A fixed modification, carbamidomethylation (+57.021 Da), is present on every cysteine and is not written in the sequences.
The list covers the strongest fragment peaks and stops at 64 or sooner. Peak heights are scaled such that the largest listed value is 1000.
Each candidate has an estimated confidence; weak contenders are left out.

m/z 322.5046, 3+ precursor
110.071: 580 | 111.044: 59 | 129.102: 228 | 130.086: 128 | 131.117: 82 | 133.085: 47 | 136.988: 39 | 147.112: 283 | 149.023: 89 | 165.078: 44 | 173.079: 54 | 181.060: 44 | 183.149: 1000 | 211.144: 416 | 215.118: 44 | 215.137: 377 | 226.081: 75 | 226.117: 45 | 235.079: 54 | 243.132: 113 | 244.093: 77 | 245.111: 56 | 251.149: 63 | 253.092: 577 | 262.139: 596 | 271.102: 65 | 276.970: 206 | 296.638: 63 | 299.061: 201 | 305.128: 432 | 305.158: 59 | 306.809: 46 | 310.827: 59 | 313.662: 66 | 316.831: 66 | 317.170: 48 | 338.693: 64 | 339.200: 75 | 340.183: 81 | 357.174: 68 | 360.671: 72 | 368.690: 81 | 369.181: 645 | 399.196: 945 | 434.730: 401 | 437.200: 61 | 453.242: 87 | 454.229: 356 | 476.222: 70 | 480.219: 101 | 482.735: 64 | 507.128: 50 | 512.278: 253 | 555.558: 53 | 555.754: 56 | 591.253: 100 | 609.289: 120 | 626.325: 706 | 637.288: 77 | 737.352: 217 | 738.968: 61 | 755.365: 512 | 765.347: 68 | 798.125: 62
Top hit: PLQ(+0.98)NLHDK 99%
PTMs: deamidation on Q3 | Monoisotopic mass: 964.4978 Da | Intensity explained: 76% | Protein's organism: Homo sapiens | Measured neutral mass: 964.492 Da
Annotation:
* 110.071 = immonium H
* 129.102 = y1-H2O
* 130.086 = y1-NH3
* 147.112 = y1
* 183.149 = a2
* 211.144 = b2
* 215.137 = internal-LQ(+0.98)-CO
* 243.132 = internal-LQ(+0.98)
* 244.093 = internal-Q(+0.98)N
* 245.111 = y2-NH3
* 251.149 = internal-LH
* 253.092 = internal-HD
* 262.139 = y2
* 305.158 = y5-NH3 2+
* 313.662 = y5 2+
* 316.831 = precursor-NH3 3+
* 340.183 = b3
* 357.174 = internal-LQ(+0.98)N
* 369.181 = y6-H2O 2+
* 399.196 = y3
* 434.730 = y7 2+
* 437.200 = b4-NH3
* 454.229 = b4
* 480.219 = internal-NLHD
* 512.278 = y4
* 609.289 = y5-NH3
* 626.325 = y5
* 737.352 = y6-H2O
* 755.365 = y6

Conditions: Sample species: Homo sapiens. The spectra were recorded with HCD fragmentation.